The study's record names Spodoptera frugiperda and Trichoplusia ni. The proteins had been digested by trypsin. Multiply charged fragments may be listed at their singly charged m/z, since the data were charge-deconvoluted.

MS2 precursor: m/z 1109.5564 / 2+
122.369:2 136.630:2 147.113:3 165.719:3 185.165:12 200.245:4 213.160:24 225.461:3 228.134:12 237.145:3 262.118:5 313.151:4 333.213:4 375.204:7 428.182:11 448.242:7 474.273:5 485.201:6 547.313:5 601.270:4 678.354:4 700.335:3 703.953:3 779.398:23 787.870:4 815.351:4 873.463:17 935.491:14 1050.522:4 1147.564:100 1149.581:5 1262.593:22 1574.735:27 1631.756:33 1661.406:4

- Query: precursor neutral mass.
  2217.098 Da, from (m/z − 1.00728) × 2.

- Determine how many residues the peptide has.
  It has 21 residues.

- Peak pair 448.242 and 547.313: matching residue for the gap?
  Subtraction gives 99.071, which matches the residue mass of valine (V) (99.068).

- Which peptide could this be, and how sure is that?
  LVINFGPSQDPDGVTMVDSVK (0.99)

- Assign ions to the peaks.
  147.113: y1 +K
333.213: y3 +SV
448.242: y4 +D
547.313: y5 +V
678.354: y6 +M
779.398: y7 +T
935.491: y9 +GV
1050.522: y10 +D
1147.564: y11 +P
1262.593: y12 +D
1574.735: y15 +PSQ
787.870: y15^2
1631.756: y16 +G
213.160: b2 +LV
185.165: a2
228.134: internal IN
262.118: internal NF
313.151: internal PSQ
375.204: internal INF
474.273: internal VINF
601.270: internal PDGVTM

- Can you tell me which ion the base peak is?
  The peak at m/z 1147.564 is assigned to y11, which represents the last 11 residues (PDGVTMVDSVK), charge 1+.

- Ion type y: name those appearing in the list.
  y1, y3, y4, y5, y6, y7, y9, y10, y11, y12, y15 and y16.

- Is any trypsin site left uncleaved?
  None.